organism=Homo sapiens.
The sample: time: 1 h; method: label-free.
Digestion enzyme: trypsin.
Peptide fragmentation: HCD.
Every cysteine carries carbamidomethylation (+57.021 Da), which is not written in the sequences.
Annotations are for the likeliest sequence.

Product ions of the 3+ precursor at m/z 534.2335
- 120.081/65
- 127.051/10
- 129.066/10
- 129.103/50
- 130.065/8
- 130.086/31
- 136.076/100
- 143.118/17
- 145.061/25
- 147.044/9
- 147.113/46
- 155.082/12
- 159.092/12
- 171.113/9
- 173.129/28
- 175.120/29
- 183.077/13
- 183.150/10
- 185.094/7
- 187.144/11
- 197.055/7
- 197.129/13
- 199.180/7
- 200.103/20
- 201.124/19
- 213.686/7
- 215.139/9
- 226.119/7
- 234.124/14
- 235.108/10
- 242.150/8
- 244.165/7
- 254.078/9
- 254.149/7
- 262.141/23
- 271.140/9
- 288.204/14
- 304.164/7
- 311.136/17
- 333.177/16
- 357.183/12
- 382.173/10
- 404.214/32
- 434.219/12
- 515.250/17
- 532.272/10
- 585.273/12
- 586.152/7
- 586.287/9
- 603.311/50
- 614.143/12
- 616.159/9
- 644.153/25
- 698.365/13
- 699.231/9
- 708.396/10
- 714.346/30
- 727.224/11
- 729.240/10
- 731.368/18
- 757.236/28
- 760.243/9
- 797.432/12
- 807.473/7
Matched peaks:
y1 +K 147.113
y2 +D 262.141
y3 +A 333.177
y4 +A 404.214
y5 +Q 532.272
y6 +A 603.311
y7 +Q 731.368
b2 +GS 145.061
b6 644.153
b7 +I 757.236
y1-H2O 129.103
y1-NH3 130.086
y5-NH3 515.250
y6-NH3 586.287
y7-NH3 714.346
y7-H2O(2+) 357.183
b2-H2O 127.051
a6 616.159
a7 729.240
internal QA 200.103
internal LQ 242.150
internal AQA 271.140
Y immonium 136.076
Peptide matches:
  GSYPDAILQAQAADK with an iron(III) ion in place of three protons (+52.911 Da); the site is not settled 90%
Taxon: Homo sapiens | Measured neutral mass: 1599.679 Da